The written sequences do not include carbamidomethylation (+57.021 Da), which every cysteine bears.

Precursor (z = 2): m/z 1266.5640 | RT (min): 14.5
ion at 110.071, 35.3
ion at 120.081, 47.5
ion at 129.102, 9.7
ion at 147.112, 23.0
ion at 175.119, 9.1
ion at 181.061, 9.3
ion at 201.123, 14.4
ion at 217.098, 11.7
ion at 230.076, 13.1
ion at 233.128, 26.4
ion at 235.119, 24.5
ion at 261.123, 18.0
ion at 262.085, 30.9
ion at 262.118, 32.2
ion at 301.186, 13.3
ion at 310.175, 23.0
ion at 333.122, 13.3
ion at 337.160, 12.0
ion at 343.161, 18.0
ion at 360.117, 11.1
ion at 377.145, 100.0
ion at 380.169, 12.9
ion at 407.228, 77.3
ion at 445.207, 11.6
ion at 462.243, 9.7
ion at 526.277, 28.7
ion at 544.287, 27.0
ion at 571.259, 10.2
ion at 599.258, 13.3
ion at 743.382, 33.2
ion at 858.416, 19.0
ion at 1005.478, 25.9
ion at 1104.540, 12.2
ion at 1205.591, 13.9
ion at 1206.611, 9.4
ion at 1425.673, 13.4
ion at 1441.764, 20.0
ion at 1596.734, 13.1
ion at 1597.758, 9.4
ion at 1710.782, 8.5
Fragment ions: immonium H = 110.071 | immonium F = 120.081 | y(1)-H2O = 129.102 | y(1) = 147.112 | int(TV) = 201.123 | int(ND) = 230.076 | int(PY-CO) = 233.128 | int(HP) = 235.119 | int(PY) = 261.123 | int(NM[Oxidation]) = 262.085 | b(2) = 262.118 | y(2) = 310.175 | int(NM[Oxidation]A) = 333.122 | int(AQH) = 337.160 | int(NDI) = 343.161 | b(3)-NH3 = 360.117 | b(3) = 377.145 | y(3) = 407.228 | y(4)-H2O = 526.277 | y(4) = 544.287 | y(6) = 743.382 | y(7) = 858.416 | y(8) = 1005.478 | y(9) = 1104.540 | y(10) = 1205.591 | y(12) = 1425.673 | y(14) = 1596.734 | y(15) = 1710.782
Candidate: FNDINM[Oxidation]ANGNGYTVFDAQHPYK
Assignment confidence: high
Modified residues: oxidation on M6 | Cleavages seen: 14 of 21 | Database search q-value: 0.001 | Residues the ladder does not order: F1-N2, I4-A7, G9-N10, G11-Y12, A17-Q18

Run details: Digestion was done with trypsin. MS/MS acquired on Q Exactive.